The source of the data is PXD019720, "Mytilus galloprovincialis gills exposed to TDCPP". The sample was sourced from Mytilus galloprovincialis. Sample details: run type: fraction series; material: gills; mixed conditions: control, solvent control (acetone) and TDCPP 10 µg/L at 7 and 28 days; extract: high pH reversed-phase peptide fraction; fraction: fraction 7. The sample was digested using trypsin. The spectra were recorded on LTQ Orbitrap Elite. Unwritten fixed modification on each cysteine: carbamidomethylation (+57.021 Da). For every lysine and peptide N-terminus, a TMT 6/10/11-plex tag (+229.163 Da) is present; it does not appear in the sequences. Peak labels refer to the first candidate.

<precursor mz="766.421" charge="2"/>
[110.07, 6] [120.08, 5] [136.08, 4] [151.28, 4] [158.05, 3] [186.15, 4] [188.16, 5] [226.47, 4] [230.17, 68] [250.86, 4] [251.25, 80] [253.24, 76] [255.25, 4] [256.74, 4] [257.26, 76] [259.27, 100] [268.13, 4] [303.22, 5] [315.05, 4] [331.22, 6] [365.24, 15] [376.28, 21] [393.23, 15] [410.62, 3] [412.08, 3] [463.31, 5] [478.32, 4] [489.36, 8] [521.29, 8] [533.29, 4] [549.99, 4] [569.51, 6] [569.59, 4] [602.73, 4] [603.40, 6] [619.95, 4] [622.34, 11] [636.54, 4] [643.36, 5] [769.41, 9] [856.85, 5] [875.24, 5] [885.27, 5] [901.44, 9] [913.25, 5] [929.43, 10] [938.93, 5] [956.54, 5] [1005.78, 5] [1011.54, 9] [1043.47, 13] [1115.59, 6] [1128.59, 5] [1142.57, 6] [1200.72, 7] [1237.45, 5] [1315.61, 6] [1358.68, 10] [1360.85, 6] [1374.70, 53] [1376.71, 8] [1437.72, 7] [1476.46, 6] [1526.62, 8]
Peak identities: 376.28 y1 +K; 489.36 y2 +L; 603.40 y3 +N; 1011.54 y6 +TFC; 393.23 b1 +Y; 521.29 b2 +Q; 622.34 b3 +T; 769.41 b4 +F; 929.43 b5 +C; 1043.47 b6 +N; 365.24 a1; 901.44 a5; 120.08 F immonium; 136.08 Y immonium; 230.17 cleaved tag
Best hit: YQTFCNLK
Confidence: 99%
PTMs: only the fixed ones | Chemical formula: C64[13C]8H112N14[15N]2O18S | Calculated mass: 1530.8270 Da | Share of listed intensity explained: 26% | Neutral mass: 1530.827 Da